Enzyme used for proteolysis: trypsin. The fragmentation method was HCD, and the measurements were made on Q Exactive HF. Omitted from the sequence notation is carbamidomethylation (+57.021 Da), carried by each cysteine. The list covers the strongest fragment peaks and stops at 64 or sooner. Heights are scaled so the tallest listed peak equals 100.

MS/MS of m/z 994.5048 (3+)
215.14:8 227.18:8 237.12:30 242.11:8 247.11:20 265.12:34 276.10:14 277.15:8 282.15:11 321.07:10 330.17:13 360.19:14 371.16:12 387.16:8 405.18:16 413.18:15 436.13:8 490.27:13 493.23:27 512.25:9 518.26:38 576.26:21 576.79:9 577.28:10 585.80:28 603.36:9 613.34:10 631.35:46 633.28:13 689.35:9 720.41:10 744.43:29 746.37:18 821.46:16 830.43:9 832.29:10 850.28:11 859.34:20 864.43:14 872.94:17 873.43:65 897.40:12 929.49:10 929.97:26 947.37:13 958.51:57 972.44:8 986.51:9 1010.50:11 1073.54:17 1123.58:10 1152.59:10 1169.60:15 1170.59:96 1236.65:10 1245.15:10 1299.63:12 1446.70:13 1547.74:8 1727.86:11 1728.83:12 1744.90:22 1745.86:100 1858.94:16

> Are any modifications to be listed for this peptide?
Yes, this peptide carries deamidation on N18.

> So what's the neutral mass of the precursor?
First m/z − 1.00728, then × 3: 2980.493 Da.

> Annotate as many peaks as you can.
int. TL at 215.14, int. LI at 227.18, a2 at 237.12, int. PGS at 242.11, b2-H2O at 247.11, b2 at 265.12, int. YL at 277.15, int. TLD at 330.17, b3-H2O at 360.19, int. PGSY at 405.18, b4 at 493.23, int. PGSYL at 518.26, int. PTTFE at 576.26, y10-H2O++ at 576.79, y10-NH3++ at 577.28, y10++ at 585.80, int. PGSYLI at 631.35, y6 at 720.41, y7 at 821.46, y15-H2O++ at 864.43, y15++ at 873.43, b8 at 897.40, y16++ at 929.97, y8 at 958.51, y17++ at 986.51, y9 at 1073.54, b10 at 1123.58, y10-H2O at 1152.59, y10 at 1170.59, b11 at 1236.65, y22++ at 1245.15, y11 at 1299.63, y12 at 1446.70, y13 at 1547.74, y15-H2O at 1727.86, y15-NH3 at 1728.83, y15 at 1745.86, y16 at 1858.94

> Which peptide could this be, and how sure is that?
YTLDPGSYLIIPTTFEPN(+0.98)HTGEFIVR
How sure: confident, 99%
Other contenders: n/a

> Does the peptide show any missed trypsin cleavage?
The peptide contains none.

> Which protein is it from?
Calpain catalytic domain-containing protein (pdam_00019720, A0A3M6TZA6, Pocillopora damicornis), residues 461 to 486; the same sequence is also encoded elsewhere (other genes: 1).

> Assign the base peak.
Ion: y15. m/z: 1745.86. Corresponds to the last 15 residues (PTTFEPNHTGEFIVR), charge 1+.